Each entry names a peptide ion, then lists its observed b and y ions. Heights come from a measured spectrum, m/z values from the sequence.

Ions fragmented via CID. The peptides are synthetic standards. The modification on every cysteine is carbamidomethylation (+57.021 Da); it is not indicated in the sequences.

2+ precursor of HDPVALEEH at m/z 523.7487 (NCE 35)
156.077 41 y(1)
225.111 11 b(4)++
253.093 15 b(2)
264.127 2 y(4)++
285.119 25 y(2)
299.645 12 y(5)++
317.171 1 b(6)++
349.179 5 y(6)++
350.146 20 b(3)
381.693 3 b(7)++
397.706 7 y(7)++
414.162 19 y(3)
446.214 100 b(8)++
449.214 34 b(4)
455.219 61 y(8)++
527.246 5 y(4)
598.283 31 y(5)
633.336 26 b(6)
697.352 30 y(6)
762.378 36 b(7)
794.404 8 y(7)
891.421 84 b(8)
909.431 6 y(8)

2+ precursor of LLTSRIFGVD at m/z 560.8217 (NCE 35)
227.175 10 b(2)
233.113 5 y(2)
290.135 10 y(3)
328.223 5 b(3)
397.214 3 y(7)++
415.255 2 b(4)
416.258 3 b(7)++
437.203 18 y(4)
444.769 7 b(8)++
447.738 15 y(8)++
494.303 100 b(9)++
504.280 21 y(9)++
550.287 4 y(5)
571.356 6 b(5)
684.440 23 b(6)
706.388 4 y(6)
793.420 8 y(7)
831.509 46 b(7)
888.530 10 b(8)
894.468 52 y(8)
987.599 6 b(9)
1007.552 2 y(9)

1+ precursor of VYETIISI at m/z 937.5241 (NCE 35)
392.182 8 b(3)
445.302 3 y(4)
493.229 8 b(4)
546.350 4 y(5)
606.313 83 b(5)
675.392 32 y(6)
719.397 100 b(6)
806.429 38 b(7)

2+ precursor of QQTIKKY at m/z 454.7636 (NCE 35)
182.081 100 y(1)
310.176 74 y(2)
326.705 2 y(5)++
364.227 49 b(6)++
390.734 14 y(6)++
438.271 2 y(3)
551.355 1 y(4)
599.351 47 b(5)
652.403 2 y(5)
727.446 66 b(6)
780.461 4 y(6)

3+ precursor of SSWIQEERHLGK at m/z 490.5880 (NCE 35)
147.113 1 y(1)
159.113 3 y(3)++
175.071 4 b(2)
361.151 3 b(3)
370.214 2 y(6)++
434.735 2 y(7)++
474.235 3 b(4)
498.765 5 y(8)++
555.307 23 y(9)++
648.346 100 y(10)++
662.326 2 b(11)++
691.862 7 y(11)++

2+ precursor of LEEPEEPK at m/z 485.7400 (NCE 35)
243.134 54 b(2)
244.166 14 y(2)
300.155 1 y(5)++
372.177 25 b(3)
373.208 6 y(3)
502.251 1 y(4)
598.272 1 b(5)
599.304 60 y(5)
727.314 9 b(6)
728.346 100 y(6)
857.389 7 y(7)

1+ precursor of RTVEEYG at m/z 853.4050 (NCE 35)
258.156 1 b(2)
357.224 6 b(3)
486.267 58 b(4)
497.188 1 y(4)
615.310 100 b(5)
697.304 3 y(6)
778.373 38 b(6)

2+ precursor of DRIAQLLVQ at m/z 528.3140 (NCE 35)
228.632 2 b(4)++
246.145 25 y(2)
272.135 2 b(2)
359.229 9 y(3)
385.219 3 b(3)
405.745 7 b(7)++
455.279 35 b(8)++
456.257 18 b(4)
470.801 2 y(8)++
472.313 13 y(4)
584.315 14 b(5)
600.372 5 y(5)
671.409 2 y(6)
697.399 21 b(6)
784.493 2 y(7)
810.483 58 b(7)
909.552 100 b(8)

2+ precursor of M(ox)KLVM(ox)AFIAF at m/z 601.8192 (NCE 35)
237.123 21 y(2)
276.138 2 b(2)
350.207 6 y(3)
389.222 2 b(3)
427.219 11 b(7)++
483.761 49 b(8)++
488.290 11 b(4)
497.276 8 y(4)
519.280 100 b(9)++
528.302 1 y(9)++
568.313 3 y(5)
635.326 5 b(5)
706.363 7 b(6)
715.348 7 y(6)
853.431 21 b(7)
927.501 1 y(8)
966.515 44 b(8)
1037.552 10 b(9)

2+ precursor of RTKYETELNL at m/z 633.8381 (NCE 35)
246.145 29 y(2)
258.156 9 b(2)
339.682 9 b(5)++
359.229 19 y(3)
386.251 21 b(3)
390.206 10 b(6)++
454.727 32 b(7)++
488.271 26 y(4)
505.264 10 y(8)++
511.269 66 b(8)++
549.314 31 b(4)
555.787 7 y(9)++
568.291 62 b(9)++
589.319 26 y(5)
678.357 56 b(5)
718.362 7 y(6)
779.405 26 b(6)
881.425 6 y(7)
908.447 68 b(7)
1009.520 4 y(8)
1021.531 100 b(8)
1110.568 3 y(9)
1135.574 4 b(9)

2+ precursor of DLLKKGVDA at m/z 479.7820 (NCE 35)
205.082 5 y(2)
229.118 17 b(2)
342.202 4 b(3)
365.727 24 y(7)++
377.745 4 b(7)++
422.269 39 y(8)++
435.258 100 b(8)++
470.297 20 b(4)
489.267 8 y(5)
598.392 2 b(5)
617.362 23 y(6)
730.446 23 y(7)
754.482 7 b(7)
869.509 2 b(8)

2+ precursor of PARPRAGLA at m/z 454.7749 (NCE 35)
169.097 14 b(2)
203.139 6 y(2)
260.160 3 y(3)
289.680 34 b(5)++
325.198 36 b(3)
331.198 7 y(4)
353.709 24 b(7)++
370.730 17 y(7)++
406.248 26 y(8)++
410.251 70 b(8)++
422.251 23 b(4)
487.299 4 y(5)
578.352 3 b(5)
584.352 100 y(6)
649.389 1 b(6)
706.411 3 b(7)
740.453 2 y(7)
811.490 3 y(8)
819.495 3 b(8)